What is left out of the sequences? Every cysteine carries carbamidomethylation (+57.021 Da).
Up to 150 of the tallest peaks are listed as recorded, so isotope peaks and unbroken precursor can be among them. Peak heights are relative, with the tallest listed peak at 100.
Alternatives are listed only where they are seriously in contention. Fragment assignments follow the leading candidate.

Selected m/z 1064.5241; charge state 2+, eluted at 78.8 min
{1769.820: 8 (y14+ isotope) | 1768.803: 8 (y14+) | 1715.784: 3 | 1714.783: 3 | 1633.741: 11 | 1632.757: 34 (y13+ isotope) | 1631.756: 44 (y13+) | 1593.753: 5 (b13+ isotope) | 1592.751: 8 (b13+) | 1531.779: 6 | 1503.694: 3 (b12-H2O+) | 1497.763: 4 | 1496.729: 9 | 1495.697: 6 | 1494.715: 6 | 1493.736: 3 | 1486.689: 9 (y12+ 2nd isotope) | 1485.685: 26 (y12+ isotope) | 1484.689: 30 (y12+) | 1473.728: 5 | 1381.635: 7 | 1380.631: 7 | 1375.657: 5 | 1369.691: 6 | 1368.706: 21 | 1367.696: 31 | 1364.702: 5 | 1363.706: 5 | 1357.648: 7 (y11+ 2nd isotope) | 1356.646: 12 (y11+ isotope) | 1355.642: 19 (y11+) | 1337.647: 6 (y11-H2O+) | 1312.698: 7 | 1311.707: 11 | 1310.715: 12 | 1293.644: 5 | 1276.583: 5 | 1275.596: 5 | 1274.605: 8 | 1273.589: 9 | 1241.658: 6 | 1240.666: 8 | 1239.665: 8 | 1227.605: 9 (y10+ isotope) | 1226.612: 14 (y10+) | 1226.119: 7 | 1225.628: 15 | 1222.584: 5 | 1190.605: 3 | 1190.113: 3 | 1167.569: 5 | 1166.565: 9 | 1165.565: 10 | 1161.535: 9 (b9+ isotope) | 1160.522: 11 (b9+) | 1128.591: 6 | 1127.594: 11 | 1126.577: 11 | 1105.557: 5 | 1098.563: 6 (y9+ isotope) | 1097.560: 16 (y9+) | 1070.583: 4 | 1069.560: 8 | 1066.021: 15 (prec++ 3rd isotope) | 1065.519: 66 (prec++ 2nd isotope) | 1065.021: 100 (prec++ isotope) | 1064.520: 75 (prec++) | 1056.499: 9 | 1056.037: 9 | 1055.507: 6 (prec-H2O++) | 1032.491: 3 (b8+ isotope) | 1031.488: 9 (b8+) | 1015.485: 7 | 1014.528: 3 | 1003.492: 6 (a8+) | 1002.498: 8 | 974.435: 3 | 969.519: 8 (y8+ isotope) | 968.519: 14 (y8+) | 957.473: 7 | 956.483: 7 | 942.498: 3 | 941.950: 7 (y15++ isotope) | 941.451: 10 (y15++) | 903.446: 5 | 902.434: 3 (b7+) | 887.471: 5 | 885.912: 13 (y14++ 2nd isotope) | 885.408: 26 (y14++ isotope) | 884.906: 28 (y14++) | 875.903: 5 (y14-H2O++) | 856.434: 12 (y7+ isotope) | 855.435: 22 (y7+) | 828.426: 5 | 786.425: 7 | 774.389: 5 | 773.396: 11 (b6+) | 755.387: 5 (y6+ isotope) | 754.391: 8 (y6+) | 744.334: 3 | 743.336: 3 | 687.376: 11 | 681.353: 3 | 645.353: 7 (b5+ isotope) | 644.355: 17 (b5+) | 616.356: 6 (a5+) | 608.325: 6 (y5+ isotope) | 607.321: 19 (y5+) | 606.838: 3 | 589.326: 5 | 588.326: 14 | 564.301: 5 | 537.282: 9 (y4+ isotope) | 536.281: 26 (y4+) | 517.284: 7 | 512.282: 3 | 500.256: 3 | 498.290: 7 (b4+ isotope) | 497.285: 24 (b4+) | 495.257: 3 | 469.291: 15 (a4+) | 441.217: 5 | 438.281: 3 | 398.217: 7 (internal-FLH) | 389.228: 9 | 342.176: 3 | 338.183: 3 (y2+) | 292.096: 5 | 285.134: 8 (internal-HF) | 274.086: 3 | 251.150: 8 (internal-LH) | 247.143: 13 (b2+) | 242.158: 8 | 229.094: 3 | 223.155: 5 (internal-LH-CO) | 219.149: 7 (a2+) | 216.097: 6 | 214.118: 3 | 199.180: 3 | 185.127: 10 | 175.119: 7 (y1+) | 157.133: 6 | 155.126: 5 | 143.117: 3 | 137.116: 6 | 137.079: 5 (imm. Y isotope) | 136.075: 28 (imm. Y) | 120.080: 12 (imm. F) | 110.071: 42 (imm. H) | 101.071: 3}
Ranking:
#1 VFLHFEEEEITFAPTYR (firm, 99%)
Elemental formula: C101H142N22O29 | Mass error: +1.1 ppm | Bond coverage: 14 of 16 | Taxon: Homo sapiens | Neutral mass: 2127.034 Da | Residues the ladder does not order: V1-F2, P14-T15

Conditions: Derived from Homo sapiens. Enzymatic digestion was performed using trypsin. Fragmentation technique: HCD.